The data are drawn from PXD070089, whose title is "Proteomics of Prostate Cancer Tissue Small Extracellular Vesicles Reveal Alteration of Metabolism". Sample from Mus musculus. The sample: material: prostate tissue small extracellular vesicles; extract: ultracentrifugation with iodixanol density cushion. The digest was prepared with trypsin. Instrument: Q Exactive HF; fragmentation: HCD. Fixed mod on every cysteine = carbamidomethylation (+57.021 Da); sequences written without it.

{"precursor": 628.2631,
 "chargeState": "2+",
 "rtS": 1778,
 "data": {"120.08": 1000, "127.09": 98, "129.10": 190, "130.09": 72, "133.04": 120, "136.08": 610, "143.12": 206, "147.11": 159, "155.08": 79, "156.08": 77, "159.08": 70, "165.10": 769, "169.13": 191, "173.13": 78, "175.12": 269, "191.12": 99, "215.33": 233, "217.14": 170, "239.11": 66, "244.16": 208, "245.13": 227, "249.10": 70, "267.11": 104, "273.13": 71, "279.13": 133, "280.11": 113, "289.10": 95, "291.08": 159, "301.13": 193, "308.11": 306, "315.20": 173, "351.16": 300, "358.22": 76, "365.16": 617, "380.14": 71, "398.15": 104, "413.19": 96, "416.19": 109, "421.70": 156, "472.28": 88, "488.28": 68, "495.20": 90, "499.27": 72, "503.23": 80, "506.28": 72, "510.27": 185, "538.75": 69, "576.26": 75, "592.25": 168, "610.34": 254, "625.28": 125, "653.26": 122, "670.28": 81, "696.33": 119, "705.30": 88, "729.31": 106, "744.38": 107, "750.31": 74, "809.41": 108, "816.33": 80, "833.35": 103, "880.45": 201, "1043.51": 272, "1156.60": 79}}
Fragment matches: imm. F = 120.08, imm. Y = 136.08, b2 = 308.11, y2 = 279.13, imm. C(cam) = 133.04, a2 = 280.11, y3 = 416.19, internal-FQH = 413.19, internal-FQHY = 576.26
Top candidate: FCQEFQHYP, very low
Neutral mass: 1254.512 Da